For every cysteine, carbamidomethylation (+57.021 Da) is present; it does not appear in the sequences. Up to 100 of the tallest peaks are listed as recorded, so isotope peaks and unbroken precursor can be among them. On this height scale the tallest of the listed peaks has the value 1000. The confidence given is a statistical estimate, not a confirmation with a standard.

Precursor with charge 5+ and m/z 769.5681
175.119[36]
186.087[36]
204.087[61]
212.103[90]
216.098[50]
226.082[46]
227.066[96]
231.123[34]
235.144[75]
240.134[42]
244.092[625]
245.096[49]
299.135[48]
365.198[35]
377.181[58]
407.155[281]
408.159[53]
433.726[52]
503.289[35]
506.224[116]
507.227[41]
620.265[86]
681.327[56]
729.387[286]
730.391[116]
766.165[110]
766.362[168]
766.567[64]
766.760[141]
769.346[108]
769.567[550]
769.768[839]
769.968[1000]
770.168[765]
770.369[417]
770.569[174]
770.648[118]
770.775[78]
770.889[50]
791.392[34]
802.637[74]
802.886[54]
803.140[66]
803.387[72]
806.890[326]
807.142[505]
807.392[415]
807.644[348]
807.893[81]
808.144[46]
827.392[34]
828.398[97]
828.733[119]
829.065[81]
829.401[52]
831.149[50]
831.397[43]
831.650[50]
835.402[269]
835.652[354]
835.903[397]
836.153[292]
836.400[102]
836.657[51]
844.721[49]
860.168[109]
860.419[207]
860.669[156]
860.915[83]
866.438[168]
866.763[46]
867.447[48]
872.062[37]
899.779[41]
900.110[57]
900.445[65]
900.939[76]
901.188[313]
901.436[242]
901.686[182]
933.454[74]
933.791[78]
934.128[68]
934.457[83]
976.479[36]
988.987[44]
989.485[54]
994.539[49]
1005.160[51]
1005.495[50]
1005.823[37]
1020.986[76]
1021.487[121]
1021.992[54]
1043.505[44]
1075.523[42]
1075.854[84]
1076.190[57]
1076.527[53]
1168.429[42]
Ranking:
  DQYVNPNSQTTLGQEKPSEQEM(+15.99)SEIKHPETINR: very strong, 99%
Modifications: oxidation on M22 | Chemical formula: C160H255N47O61S | Monoisotopic mass: 3842.8017 Da | Mass error: +0.6 ppm | Backbone bonds with an ion: 14 of 32 | Measured neutral mass: 3842.804 Da
Explained peaks:
175.119 → y1
216.098 → a2
226.082 → b2-H2O
227.066 → b2-NH3
244.092 → b2
245.096 → b2 iso1
299.135 → internal-PNS
365.198 → y6^2
377.181 → internal-YVN
407.155 → b3
408.159 → b3 iso1
433.726 → y7^2
503.289 → y4
506.224 → b4
507.227 → b4 iso1
620.265 → b5
729.387 → y6
730.391 → y6 iso1
766.165 → parent-NH3^5
766.362 → parent-NH3^5 iso1
766.567 → parent-NH3^5 iso2
769.567 → parent^5
769.768 → parent^5 iso1
769.968 → parent^5 iso2
770.168 → parent^5 iso3
791.392 → y13-H2O^2
828.398 → y21^3
828.733 → y21^3 iso1
829.065 → y21^3 iso2
829.401 → y21^3 iso3
866.438 → y7
867.447 → y7 iso1
899.779 → y23^3
900.110 → y23^3 iso1
900.445 → y23^3 iso2
933.454 → y24^3
933.791 → y24^3 iso1
934.128 → y24^3 iso2
934.457 → y24^3 iso3
988.987 → y17-CH4SO^2
989.485 → y17-CH4SO^2 iso1
994.539 → y8
1005.160 → y26^3
1005.495 → y26^3 iso1
1005.823 → y26^3 iso2
1020.986 → y17^2
1021.487 → y17^2 iso1
1021.992 → y17^2 iso2
1075.523 → y28^3
1075.854 → y28^3 iso1
1076.190 → y28^3 iso2
1076.527 → y28^3 iso3

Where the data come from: The protease here was trypsin. Fragment ions were generated by HCD.